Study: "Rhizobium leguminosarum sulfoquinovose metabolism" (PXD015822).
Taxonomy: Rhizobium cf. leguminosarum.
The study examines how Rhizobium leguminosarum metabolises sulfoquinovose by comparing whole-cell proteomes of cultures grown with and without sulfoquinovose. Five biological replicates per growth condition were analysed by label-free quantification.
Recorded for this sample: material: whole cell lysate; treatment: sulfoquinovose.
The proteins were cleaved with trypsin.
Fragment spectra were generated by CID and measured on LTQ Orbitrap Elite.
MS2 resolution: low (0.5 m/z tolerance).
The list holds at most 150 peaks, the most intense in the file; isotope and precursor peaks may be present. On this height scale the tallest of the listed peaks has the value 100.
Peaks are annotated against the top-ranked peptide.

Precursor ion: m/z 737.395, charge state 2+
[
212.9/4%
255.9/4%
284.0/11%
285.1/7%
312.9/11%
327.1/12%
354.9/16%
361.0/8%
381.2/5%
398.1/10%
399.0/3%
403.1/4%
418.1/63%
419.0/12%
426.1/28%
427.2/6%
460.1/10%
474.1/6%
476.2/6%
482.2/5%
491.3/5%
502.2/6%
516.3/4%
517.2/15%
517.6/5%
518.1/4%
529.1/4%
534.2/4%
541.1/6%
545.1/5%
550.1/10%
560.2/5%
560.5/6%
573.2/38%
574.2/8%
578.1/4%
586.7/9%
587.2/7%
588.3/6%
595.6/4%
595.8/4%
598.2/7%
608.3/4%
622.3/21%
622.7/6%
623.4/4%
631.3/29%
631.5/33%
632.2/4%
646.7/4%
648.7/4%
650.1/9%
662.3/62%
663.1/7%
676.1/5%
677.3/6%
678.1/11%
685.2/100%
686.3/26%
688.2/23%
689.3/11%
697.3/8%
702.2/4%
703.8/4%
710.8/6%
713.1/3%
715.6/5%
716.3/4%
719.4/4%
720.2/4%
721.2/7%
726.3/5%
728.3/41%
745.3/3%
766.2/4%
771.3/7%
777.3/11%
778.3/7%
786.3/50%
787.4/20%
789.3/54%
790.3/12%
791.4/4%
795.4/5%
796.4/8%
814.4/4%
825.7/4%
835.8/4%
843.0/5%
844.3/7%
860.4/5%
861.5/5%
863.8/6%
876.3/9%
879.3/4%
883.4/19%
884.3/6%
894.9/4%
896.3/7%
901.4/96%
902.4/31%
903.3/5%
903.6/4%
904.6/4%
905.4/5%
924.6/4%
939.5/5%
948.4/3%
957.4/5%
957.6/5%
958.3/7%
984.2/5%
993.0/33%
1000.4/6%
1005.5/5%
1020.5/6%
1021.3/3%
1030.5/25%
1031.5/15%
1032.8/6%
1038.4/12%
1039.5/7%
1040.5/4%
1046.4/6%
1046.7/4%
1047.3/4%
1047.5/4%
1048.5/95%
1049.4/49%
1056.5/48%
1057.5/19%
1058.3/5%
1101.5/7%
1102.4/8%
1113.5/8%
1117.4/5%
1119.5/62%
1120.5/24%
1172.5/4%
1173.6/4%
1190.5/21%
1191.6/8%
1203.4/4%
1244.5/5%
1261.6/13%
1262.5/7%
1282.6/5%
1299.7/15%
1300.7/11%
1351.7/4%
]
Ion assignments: 284.0 b3, 327.1 a4, 361.0 y2, 398.1 a5, 418.1 y3, 419.0 y3 M+1, 426.1 b5, 427.2 b5 M+1, 517.2 y4, 573.2 b6, 574.2 b6 M+1, 586.7 y11-18^2+, 622.3 y12-18^2+, 631.5 y12^2+, 685.2 y6, 686.3 y6 M+1, 688.2 b7, 689.3 b7 M+1, 728.3 precursor-18^2+, 771.3 b8-18, 786.3 y7, 787.4 y7 M+1, 789.3 b8, 790.3 b8 M+1, 883.4 y8-18, 901.4 y8, 902.4 y8 M+1, 939.5 b10-18, 957.4 b10, 1030.5 y9-18, 1031.5 y9-18 M+1, 1038.4 b11-18, 1039.5 b11-18 M+1, 1048.5 y9, 1049.4 y9 M+1, 1056.5 b11, 1057.5 b11 M+1, 1101.5 y10-18, 1102.4 y10-17, 1113.5 b12, 1119.5 y10, 1120.5 y10 M+1, 1172.5 y11-18, 1190.5 y11, 1191.6 y11 M+1, 1244.5 y12-17, 1261.6 y12, 1262.5 y12 M+1, 1299.7 b13, 1300.7 b13 M+1
Putative peptide: VIAAAFDTPAVGWR (0.99)
Modified residues: none; Elemental formula: C69H104N18O18; Theoretical neutral mass: 1472.7776 Da; Explained intensity: 66%; Cleavages seen: 11 of 13; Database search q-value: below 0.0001; Precursor neutral mass: 1472.775 Da